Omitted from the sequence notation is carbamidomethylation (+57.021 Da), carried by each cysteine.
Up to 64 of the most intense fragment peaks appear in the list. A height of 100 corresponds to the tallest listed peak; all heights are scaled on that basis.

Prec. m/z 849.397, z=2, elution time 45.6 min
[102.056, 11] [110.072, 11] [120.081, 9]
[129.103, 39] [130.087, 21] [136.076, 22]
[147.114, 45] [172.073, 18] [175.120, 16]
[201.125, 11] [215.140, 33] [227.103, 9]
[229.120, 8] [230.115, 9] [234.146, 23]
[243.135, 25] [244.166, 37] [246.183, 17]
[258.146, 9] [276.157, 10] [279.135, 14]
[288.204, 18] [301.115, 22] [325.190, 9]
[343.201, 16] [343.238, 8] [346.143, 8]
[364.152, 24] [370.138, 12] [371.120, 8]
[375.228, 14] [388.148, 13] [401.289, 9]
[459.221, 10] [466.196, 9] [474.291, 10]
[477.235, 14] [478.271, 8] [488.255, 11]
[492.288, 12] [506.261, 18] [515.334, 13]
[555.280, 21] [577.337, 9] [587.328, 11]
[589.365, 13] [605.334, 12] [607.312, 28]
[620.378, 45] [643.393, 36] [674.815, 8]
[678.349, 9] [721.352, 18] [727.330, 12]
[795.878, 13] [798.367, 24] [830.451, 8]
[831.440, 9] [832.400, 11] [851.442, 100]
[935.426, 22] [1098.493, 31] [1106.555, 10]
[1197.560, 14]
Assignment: NGESLVYHAGDTGYSK [0.99]
Chemical formula: C73H108N20O27; Calculated monoisotopic mass: 1696.7693 Da; Share of listed intensity explained: 33%; Bond coverage: 11 of 15; Protein: N-acetylphosphatidylethanolamine-hydrolyzing phospholipase D (CAALFM_C100470CA, Q5ABA9); Protein positions: 317-332
Fragment annotation: {"102.06": "immonium E", "110.07": "immonium H", "129.10": "y1-H2O", "130.09": "y1-NH3", "136.08": "immonium Y", "147.11": "y1", "172.07": "b2", "234.15": "y2", "301.12": "b3", "370.14": "b4-H2O", "371.12": "b4-NH3", "388.15": "b4", "555.28": "y5", "727.33": "y7", "798.37": "y8", "935.43": "y9", "1098.49": "y10", "1197.56": "y11"}

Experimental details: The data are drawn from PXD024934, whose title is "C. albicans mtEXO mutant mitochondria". The sample was taken from Candida albicans. Conditions of this sample: material: isolated mitochondria; extract: FASP trypsin digest. Digest: trypsin. Instrument and fragmentation method: LTQ Orbitrap Elite, HCD.